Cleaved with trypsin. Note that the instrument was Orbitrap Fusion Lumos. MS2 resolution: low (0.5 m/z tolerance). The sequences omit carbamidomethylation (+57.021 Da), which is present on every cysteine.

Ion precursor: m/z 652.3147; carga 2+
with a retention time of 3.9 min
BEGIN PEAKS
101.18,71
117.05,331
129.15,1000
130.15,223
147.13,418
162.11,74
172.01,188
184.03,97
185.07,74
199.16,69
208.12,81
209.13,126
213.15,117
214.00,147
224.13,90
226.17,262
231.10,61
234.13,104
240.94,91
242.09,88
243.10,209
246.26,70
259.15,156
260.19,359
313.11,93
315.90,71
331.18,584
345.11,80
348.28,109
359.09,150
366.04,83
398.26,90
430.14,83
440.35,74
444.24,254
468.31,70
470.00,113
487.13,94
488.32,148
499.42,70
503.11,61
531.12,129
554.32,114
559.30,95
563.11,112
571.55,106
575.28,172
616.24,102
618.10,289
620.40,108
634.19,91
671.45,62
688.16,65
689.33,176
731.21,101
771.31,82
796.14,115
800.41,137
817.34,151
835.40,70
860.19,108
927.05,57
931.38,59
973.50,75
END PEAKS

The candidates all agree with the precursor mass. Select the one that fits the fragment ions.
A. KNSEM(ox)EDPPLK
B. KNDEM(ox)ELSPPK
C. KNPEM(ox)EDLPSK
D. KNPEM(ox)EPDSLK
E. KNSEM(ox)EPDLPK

Answer: C

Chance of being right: 0.99
Annotation:
101.18 → a1
129.15 → y1-H2O
147.13 → y1
226.17 → b2-NH3
234.13 → y2
243.10 → b2
313.11 → y3-H2O
331.18 → y3
444.24 → y4
559.30 → y5
616.24 → b5
671.45 → y6-NH3
688.16 → y6
817.34 → y7-H2O
835.40 → y7
860.19 → b7
973.50 → b8